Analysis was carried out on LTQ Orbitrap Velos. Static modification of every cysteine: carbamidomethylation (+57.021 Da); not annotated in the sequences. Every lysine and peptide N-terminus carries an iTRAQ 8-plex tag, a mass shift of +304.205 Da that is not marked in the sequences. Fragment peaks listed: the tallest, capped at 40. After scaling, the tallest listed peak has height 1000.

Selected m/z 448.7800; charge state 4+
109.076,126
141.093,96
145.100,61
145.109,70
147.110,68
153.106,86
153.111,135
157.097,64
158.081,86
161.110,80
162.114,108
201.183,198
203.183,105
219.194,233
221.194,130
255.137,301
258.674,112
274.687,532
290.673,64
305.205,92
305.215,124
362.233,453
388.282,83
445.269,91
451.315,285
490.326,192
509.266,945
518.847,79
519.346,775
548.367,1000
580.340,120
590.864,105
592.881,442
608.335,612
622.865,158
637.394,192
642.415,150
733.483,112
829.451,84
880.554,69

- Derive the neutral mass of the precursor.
  In daltons, 1791.091, from (m/z − 1.00728) × 4.

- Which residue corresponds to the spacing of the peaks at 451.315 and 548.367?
  Here the gap is 97.052, a match for proline (P) with its residue mass of 97.053.

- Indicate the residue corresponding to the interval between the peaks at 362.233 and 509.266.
  The peaks are 147.033 apart, matching methionine (M) with oxidation with residue mass 147.035.

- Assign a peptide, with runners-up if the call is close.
  GM[+15.9949]VFGKPK (confidence 99%)

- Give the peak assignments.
  274.687  y2²⁺
305.215  tag ion
362.233  b1
445.269  b2-CH4SO
451.315  y1
490.326  internal GK
509.266  b2
519.346  y4²⁺
548.367  y2
580.340  a3
592.881  y5²⁺
608.335  b3
622.865  b6²⁺
637.394  internal FGK
642.415  y6²⁺

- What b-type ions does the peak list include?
  b1, b2, b3 and b6.

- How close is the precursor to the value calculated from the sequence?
  That is an error of +3.6 ppm, since the calculated m/z is 448.7784.

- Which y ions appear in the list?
  y1, y2, y4, y5 and y6.

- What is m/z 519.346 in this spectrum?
  m/z 519.346 is identified as y4²⁺, representing the last 4 residues (GKPK), charge 2+.